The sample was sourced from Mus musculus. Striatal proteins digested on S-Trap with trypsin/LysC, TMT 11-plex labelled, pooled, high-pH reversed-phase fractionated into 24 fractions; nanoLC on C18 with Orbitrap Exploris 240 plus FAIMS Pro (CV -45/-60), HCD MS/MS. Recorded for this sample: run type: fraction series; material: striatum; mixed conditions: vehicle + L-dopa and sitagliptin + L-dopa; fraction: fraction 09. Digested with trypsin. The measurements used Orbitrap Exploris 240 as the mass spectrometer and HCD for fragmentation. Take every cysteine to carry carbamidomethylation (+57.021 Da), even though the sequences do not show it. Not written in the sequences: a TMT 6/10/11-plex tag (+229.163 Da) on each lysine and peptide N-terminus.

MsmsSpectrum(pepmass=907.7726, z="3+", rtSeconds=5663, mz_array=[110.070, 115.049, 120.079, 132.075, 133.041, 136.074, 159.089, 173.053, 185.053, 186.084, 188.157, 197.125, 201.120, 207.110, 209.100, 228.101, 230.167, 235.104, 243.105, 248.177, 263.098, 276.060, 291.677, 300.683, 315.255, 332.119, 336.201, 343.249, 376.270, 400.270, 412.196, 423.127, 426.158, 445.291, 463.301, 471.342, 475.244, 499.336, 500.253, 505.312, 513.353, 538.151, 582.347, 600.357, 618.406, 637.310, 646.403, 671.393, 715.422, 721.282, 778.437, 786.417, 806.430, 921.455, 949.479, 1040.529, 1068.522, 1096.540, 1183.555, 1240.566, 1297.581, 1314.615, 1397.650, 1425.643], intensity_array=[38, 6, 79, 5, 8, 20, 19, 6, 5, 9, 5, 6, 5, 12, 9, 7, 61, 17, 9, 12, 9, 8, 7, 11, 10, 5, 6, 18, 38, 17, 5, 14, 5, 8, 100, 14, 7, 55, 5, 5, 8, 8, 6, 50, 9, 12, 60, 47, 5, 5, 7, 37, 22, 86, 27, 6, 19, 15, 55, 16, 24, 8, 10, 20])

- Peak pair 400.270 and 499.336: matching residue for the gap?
  The gap equals 99.066 and corresponds to valine (V), which has a residue mass of 99.068.

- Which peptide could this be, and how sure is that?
  IGVFCDFDGGQLSFYDAHSK
ID confidence: almost certain

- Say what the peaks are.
  463.301 is y(2); 921.455 is b(6); 120.079 is imm F; 230.167 is whole tag; 646.403 is b(4); 1183.555 is b(8); 499.336 is b(3); 600.357 is y(3); 671.393 is y(4); 376.270 is y(1); 110.070 is imm H; 786.417 is y(5); 949.479 is y(6); 1297.581 is b(10); 806.430 is b(5); 136.074 is imm Y; 1425.643 is b(11); 1068.522 is b(7); 343.249 is b(1); 400.270 is b(2); 235.104 is int(SF); 1240.566 is b(9); 1096.540 is y(7); 423.127 is int(FCD); 471.342 is a(3); 207.110 is int(SF-CO); 300.683 is y(3)^2; 315.255 is a(1); 1397.650 is a(11); 243.105 is int(GGQ); 186.084 is int(GQ); 618.406 is a(4); 263.098 is int(DF); 209.100 is int(AH); 538.151 is int(CDFD); 445.291 is y(2)-H2O; 276.060 is int(CD); 133.041 is imm C(cam); 291.677 is y(3)-H2O^2; 778.437 is a(5); 475.244 is y(6)^2; 115.049 is int(GG); 336.201 is y(4)^2; 582.347 is y(3)-H2O; 173.053 is int(DG); 1040.529 is a(7); 426.158 is int(FYD); 201.120 is int(LS)

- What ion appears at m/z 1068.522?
  m/z 1068.522 represents b(7), namely the first 7 residues (IGVFCDF), charge 1+.

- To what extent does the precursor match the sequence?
  Against the calculated m/z of 907.7843, the error is -12.9 ppm.